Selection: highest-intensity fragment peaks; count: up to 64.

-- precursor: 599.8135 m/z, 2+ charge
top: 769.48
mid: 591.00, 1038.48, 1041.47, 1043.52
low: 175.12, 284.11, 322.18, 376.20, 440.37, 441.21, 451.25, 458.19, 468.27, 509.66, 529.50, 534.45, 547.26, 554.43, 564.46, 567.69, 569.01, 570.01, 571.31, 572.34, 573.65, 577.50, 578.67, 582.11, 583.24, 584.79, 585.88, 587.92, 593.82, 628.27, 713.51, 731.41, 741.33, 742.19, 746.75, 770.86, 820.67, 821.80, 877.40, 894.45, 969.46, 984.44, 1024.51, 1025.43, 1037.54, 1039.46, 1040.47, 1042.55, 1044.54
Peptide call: (+304.21)-YC(+57.02)IPGER (confidence 0.90)
Theoretical neutral mass: 1197.6137 Da | Explained intensity: 16% | Bonds covered: 4 of 6 | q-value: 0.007 | Organism: Homo sapiens | Observed mass: 1197.612 Da | Stretches of unproven order: P4-E6
Peaks accounted for: 175.12 is y1 +R | 458.19 is y4 +PGE | 731.41 is y6 +C(+57.02)I | 468.27 is b1 +(+304.21)-Y | 628.27 is b2 +C(+57.02) | 741.33 is b3 +I | 1024.51 is b6 +PGE | 441.21 is y4-NH3 | 591.00 is precursor-H2O++ | 742.19 is b3 M+1 | 1025.43 is b6 M+1

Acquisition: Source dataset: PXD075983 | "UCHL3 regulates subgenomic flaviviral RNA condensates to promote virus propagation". Organism: Homo sapiens. Sample details: strain: HEK293; material: streptavidin pulldown of cell lysate; extract: biotinylated proteins (BASU proximity labelling, streptavidin enrichment); mixed conditions: ZIKV sfRNA-BoxB or control RNA motif, Zika virus or mock infection. Proteins were proteolysed with trypsin. Instrument: Q Exactive HF (fragmentation by CID). Fragment m/z values are accurate only to about 0.5.